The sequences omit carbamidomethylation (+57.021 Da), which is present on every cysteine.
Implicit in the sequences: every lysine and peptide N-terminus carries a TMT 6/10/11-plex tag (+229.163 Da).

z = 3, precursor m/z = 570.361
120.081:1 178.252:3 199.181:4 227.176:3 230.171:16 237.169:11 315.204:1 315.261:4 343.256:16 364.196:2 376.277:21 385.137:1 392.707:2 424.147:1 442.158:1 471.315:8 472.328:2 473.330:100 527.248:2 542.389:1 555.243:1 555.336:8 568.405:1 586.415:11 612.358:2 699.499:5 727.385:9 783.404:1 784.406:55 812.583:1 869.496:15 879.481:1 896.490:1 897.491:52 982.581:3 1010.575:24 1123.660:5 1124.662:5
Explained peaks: 199.181 int(LL-CO), 227.176 int(LL), 230.171 intact tag, 237.169 y2²⁺, 315.261 a1, 343.256 b1, 376.277 y1, 385.137 int(PDGD), 442.158 int(PDGDG), 473.330 y2, 555.243 int(PDGDGL), 555.336 b3, 568.405 y3-H2O, 586.415 y3, 612.358 b4, 699.499 y4, 727.385 b5, 784.406 b6, 812.583 y5, 869.496 a7, 879.481 b7-H2O, 897.491 b7, 982.581 a8, 1010.575 b8, 1123.660 b9, 1124.662 b9 iso1
Matches:
  LPDGDGLLLLPK (50%)
  LPDGDGLILLPK (50%)
These differ only by I and L, which have the same mass.
Neutral mass: 1708.061 Da

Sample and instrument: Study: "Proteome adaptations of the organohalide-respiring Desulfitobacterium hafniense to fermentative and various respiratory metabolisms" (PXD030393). The origin of the sample is Desulfitobacterium hafniense DCB-2. Conditions of this sample: strain: DCB-2; material: cells; extract: OFF-Gel peptide fraction; fraction: 01. Cleavage enzyme: trypsin. Instrument used: Orbitrap Fusion Lumos. Fragmentation used: HCD.